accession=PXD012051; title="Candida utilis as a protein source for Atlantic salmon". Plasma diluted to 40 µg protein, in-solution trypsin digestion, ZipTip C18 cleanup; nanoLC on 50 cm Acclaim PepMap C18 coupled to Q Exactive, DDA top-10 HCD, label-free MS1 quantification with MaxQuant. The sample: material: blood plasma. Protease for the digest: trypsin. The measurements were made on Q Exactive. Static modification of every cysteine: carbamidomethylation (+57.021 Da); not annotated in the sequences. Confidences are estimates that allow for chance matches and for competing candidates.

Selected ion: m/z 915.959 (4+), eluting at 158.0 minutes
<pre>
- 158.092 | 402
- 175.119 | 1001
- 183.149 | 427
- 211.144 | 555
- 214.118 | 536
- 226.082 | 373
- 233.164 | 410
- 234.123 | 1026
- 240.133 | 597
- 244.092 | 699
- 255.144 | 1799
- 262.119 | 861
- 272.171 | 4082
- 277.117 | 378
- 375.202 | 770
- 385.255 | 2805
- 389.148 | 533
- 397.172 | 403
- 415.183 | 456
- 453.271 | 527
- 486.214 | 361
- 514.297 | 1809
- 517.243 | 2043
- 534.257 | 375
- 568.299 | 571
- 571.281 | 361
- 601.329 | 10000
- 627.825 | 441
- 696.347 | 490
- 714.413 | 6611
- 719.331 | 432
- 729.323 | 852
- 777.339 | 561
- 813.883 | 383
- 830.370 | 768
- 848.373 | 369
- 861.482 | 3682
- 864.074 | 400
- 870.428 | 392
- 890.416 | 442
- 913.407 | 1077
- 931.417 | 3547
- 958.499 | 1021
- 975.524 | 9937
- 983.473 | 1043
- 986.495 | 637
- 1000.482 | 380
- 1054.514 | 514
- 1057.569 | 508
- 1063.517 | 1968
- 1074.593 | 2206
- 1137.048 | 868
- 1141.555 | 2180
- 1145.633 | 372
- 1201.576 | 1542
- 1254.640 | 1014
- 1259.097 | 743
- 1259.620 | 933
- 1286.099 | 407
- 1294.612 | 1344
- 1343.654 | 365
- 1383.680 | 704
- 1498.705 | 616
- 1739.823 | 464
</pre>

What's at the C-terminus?
R, arginine.

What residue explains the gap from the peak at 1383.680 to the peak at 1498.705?
The difference is 115.025, which corresponds to aspartate (D), residue mass 115.027.

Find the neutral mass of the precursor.
In daltons, 3659.807, from (m/z − 1.00728) × 4.

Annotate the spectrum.
175.119,y1 +R
272.171,y2 +P
385.255,y3 +I
514.297,y4 +E
601.329,y5 +S
714.413,y6 +I
861.482,y7 +F
975.524,y8 +N
1074.593,y9 +V
1145.633,y10 +A
517.243,b4
729.323,b6 +PD
830.370,b7 +T
931.417,b8 +T
1141.555,b10 +PL
571.281,b10 2+
1254.640,b11 +L
627.825,b11 2+
1383.680,b12 +E
1498.705,b13 +D
813.883,b14 2+ +Q
870.428,b15 2+ +I
1063.517,b18 2+ +EKE
1137.048,b19 2+ +F
1201.576,b20 2+ +E
1343.654,b23 2+ +NAV
158.092,y1-NH3
255.144,y2-NH3
958.499,y8-NH3
1057.569,y9-NH3
913.407,b8-H2O
1054.514,b18-H2O 2+
183.149,int PL-CO
211.144,int PL
214.118,int VN
234.123,int NF-CO
244.092,int DQ
262.119,int NF
277.117,int EF
375.202,int NFI
389.148,int DLC
415.183,int PDTT
453.271,int PLLE
534.257,int EKEF
568.299,int PLLED

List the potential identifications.
KDLCPDTTPLLEDQIEKEFENAVNFISEIPR
Reliability: 0.99

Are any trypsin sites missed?
2 in total, after K1 and K17.

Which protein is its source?
Apolipoprotein M (LOC123727780, A0ABM3D219), residues 190 to 220.

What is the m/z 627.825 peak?
At m/z 627.825 the ion is b11 2+, which denotes the first 11 residues (KDLCPDTTPLL), charge 2+.

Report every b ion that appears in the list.
b4, b6, b7, b8, b10, b11, b12, b13, b14, b15, b18, b19, b20 and b23.